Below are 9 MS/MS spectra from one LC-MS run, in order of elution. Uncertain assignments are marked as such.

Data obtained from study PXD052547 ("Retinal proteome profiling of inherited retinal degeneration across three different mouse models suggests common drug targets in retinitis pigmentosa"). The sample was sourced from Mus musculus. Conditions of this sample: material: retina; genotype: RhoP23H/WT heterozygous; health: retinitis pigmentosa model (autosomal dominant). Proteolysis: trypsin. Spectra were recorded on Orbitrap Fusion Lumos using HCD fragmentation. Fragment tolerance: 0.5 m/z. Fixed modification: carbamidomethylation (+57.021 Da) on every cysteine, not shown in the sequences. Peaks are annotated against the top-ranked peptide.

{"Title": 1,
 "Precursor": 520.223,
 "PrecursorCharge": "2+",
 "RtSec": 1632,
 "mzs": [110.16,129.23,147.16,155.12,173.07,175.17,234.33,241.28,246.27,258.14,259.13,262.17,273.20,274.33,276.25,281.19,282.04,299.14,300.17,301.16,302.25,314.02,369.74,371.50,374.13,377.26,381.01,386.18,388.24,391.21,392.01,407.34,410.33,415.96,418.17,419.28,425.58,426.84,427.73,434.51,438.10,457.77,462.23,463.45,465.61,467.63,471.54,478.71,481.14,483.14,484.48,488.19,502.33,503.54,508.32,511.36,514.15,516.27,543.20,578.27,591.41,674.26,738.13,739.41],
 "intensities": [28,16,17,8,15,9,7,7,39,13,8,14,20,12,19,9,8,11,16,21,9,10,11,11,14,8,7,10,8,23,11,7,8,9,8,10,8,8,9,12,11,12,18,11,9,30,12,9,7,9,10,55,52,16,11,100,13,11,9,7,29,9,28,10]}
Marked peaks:
y1 +R: 175.17
y2 +S: 262.17
y3 +E: 391.21
y4 +A: 462.23
y5 +E: 591.41
y6++ +M[Oxidation]: 369.74
b2 +AT: 173.07
b5 +EM[Oxidation]E: 578.27
y3-NH3: 374.13
b2-H2O: 155.12
parent-H2O++: 511.36
Candidate: ATEM[Oxidation]EAESR [very high, 99%]

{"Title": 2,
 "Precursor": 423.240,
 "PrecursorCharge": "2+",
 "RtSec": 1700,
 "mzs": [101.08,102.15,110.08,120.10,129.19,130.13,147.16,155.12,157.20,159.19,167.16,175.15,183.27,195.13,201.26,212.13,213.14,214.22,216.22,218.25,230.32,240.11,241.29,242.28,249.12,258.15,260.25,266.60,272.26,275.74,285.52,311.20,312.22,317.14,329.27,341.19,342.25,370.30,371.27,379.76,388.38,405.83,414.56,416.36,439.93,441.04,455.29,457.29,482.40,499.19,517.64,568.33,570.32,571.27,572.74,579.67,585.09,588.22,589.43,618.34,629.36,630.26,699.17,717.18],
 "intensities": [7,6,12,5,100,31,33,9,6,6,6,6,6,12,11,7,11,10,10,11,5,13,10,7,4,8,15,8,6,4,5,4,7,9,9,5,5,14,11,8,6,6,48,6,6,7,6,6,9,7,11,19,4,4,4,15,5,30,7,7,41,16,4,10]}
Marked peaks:
y1 +K: 147.16
y3 +LQ: 388.38
b2 +QS: 216.22
b3 +L: 329.27
b5 +EL: 571.27
y1-H2O: 129.19
y2-NH3: 258.15
y3-H2O: 370.30
b3-H2O: 311.20
b3-NH3: 312.22
a1: 101.08
parent-H2O++: 414.56
Candidate: QSLELQK [low, 45%]; else QSLEIQK [low, 45%]; else KQLEAEK [very low, 5%]

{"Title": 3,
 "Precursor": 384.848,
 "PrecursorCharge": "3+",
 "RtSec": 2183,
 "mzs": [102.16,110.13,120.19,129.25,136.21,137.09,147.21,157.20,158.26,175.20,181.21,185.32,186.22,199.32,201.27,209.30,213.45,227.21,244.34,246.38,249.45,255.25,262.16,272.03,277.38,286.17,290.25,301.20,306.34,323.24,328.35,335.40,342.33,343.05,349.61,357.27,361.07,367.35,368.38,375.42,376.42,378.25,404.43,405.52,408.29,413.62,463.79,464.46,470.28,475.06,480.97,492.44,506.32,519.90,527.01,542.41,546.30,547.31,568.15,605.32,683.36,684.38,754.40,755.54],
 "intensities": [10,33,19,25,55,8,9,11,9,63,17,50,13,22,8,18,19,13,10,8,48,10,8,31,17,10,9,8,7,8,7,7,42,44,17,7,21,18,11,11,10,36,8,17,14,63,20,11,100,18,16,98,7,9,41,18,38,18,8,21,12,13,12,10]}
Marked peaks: no ion series assigned
Candidate: no confident match

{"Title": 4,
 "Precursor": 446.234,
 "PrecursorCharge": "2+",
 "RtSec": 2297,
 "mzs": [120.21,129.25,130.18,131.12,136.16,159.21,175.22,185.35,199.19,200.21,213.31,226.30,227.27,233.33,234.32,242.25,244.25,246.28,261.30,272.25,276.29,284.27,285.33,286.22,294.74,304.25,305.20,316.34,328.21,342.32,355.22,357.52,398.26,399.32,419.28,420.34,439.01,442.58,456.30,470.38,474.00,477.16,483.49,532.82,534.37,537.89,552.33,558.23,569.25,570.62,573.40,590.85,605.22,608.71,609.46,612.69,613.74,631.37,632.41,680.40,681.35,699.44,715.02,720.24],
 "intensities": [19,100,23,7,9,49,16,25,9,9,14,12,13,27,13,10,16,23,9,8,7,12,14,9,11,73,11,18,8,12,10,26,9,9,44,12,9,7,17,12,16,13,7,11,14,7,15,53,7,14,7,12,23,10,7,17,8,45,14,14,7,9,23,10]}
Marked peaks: no ion series assigned
Candidate: unassigned

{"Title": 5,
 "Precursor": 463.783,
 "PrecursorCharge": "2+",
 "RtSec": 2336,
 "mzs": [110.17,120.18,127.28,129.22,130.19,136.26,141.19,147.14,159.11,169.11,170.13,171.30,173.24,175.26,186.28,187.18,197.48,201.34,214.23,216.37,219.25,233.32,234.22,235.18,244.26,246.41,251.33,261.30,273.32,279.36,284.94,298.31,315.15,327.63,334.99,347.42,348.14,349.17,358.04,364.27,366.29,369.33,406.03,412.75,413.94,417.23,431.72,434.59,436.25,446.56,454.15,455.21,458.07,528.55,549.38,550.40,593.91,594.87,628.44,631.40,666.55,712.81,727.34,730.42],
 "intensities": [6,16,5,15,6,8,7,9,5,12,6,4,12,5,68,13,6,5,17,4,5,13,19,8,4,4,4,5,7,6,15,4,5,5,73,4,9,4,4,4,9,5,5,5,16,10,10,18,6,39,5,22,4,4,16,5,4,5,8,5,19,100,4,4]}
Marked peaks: no ion series assigned
Candidate: no reliable match

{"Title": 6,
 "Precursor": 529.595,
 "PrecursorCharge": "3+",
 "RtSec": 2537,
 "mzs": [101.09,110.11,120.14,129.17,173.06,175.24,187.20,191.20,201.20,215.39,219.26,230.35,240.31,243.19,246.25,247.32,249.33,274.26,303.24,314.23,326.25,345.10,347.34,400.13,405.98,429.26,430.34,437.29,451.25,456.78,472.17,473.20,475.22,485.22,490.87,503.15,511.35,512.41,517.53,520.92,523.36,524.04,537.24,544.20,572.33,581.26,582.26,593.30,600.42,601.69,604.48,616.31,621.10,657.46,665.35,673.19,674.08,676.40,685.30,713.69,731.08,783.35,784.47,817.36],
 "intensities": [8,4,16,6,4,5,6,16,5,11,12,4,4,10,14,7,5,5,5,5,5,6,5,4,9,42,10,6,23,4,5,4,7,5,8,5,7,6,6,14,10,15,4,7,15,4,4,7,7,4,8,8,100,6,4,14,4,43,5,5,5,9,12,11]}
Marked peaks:
y1 +R: 175.24
y6: 616.31
y7 +G: 673.19
y8++ +H: 405.98
y10++ +GL: 490.87
y11++ +Y: 572.33
y12++ +P: 621.10
b2 +AF: 219.26
b3 +Q: 347.34
a2: 191.20
parent-H2O+++: 524.04
imm. H: 110.11
imm. F: 120.14
y7 iso1: 674.08
Candidate: AFQPYGLHGGEPGTR [high, 95%]

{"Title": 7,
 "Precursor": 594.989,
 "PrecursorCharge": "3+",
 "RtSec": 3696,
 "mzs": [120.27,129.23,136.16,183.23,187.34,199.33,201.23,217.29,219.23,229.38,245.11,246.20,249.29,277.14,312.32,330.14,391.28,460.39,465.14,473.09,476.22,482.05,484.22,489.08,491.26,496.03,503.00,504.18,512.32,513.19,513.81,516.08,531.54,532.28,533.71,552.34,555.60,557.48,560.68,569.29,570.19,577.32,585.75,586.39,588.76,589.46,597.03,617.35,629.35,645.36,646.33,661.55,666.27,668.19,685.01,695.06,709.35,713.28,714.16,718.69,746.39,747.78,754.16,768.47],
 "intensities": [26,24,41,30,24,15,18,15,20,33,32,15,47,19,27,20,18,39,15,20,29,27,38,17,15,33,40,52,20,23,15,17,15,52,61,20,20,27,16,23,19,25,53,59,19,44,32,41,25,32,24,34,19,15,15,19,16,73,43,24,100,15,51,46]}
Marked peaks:
y6: 709.35
y8++ +PI: 460.39
y9++ +A: 496.03
y10++ +F: 569.29
y13+++ +PTN: 484.22
y14++ +G: 754.16
y14+++: 503.00
b2 +LY: 277.14
b5 +GPT: 532.28
b6-NH3: 629.35
a2: 249.29
imm. F: 120.27
imm. Y: 136.16
Candidate: LYGPTNFAPIINHVAR [low, 50%]; else another sequence or form [low, 50%]

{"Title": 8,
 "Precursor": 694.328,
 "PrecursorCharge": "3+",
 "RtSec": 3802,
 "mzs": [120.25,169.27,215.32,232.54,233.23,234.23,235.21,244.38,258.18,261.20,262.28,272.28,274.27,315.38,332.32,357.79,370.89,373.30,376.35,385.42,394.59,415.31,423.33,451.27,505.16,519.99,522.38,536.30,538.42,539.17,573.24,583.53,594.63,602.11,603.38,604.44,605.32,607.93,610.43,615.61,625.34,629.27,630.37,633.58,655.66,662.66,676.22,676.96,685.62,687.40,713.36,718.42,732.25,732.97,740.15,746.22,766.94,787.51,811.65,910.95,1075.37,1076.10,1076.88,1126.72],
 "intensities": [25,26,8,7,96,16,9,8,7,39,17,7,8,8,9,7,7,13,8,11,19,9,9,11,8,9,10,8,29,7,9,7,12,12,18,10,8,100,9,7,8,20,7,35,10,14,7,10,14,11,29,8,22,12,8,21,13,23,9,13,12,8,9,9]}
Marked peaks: no ion series assigned
Candidate: none found

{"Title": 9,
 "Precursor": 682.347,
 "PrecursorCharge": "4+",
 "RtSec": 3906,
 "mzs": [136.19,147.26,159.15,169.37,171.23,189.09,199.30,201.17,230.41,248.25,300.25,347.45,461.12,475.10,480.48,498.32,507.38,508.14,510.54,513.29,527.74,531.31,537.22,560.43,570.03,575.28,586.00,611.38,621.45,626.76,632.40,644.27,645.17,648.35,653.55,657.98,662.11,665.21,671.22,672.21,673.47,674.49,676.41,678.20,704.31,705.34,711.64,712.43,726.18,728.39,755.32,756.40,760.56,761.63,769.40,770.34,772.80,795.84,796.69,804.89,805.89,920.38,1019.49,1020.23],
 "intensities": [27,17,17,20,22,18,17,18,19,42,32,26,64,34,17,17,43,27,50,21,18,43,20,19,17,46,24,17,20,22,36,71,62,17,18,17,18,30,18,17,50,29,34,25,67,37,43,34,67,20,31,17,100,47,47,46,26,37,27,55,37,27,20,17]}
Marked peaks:
y1 +K: 147.26
y2 +T: 248.25
y5 +DLV: 575.28
y6 +E: 704.31
y8 +SE: 920.38
y9 +V: 1019.49
b12++: 644.27
b13++ +Y: 726.18
b14++ +S: 769.40
b15++ +A: 804.89
b15+++: 537.22
b16+++ +V: 570.03
b10++ or b14+++: 513.29
parent-H2O++++: 678.20
imm. Y: 136.19
y6 iso1: 705.34
Candidate: VPGLLHHLASM[Oxidation]DYSAVVSEEDLVTK [very high, 98%]